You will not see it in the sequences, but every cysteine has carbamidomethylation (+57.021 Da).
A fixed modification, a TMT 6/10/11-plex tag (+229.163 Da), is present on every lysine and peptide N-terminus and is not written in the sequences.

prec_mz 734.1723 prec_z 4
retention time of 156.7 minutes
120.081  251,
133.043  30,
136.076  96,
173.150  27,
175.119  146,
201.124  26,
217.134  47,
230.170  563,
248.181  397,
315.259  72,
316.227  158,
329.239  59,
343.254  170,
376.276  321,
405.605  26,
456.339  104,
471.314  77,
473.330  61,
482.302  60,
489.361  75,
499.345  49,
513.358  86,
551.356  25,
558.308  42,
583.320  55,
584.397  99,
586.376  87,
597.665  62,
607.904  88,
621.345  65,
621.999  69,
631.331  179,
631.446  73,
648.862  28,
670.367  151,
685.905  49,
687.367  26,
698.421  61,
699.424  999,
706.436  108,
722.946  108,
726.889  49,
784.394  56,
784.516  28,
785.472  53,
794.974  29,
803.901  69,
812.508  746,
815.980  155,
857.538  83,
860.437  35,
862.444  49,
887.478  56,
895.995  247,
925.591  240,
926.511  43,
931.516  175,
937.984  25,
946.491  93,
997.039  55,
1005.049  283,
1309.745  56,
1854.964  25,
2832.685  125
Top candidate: ILGADLIFACGETEKPEVRK - 99%
Mods: only the fixed ones | Formula: C123[13C]12H224N29[15N]3O37S | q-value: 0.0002 | From protein: Microtubule-actin cross-linking factor 1, isoforms 6/7 (MACF1, O94854) | Protein positions: 2193-2212 | Species: Homo sapiens | Precursor neutral mass: 2932.660 Da | Order not fixed by the main ion series: G11-E12, T13-E14, P16-E17, V18-R19
Peak identities: b5 at 699.42 | b6 at 812.51 | tag ion at 230.17 | y1 at 376.28 | y13^2+ at 1005.05 | imm. F at 120.08 | y11^2+ at 896.00 | b7 at 925.59 | y12^2+ at 931.52 | b1 at 343.25 | y3^2+ at 316.23 | y10^2+ at 815.98 | y13^3+ at 670.37 | y8^2+ at 722.95 | b2 at 456.34 | b4 at 584.40 | y6^2+ at 607.90 | b3 at 513.36 | y5 at 857.54 | y3 at 631.45 | a1 at 315.26 | y12^3+ at 621.35 | y11^3+ at 597.67 | y8^3+ at 482.30 | y11-17^2+ at 887.48 | imm. C(cam) at 133.04 | a6 at 784.52 | y6^3+ at 405.61

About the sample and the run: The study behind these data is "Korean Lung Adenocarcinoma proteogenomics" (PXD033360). Source species: Homo sapiens. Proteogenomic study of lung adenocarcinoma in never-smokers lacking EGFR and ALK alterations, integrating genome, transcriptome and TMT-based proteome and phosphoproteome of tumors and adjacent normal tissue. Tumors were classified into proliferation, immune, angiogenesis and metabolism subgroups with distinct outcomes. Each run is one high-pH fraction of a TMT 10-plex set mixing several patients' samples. For digestion, trypsin was used. Acquisition details: instrument Q Exactive, fragmentation HCD.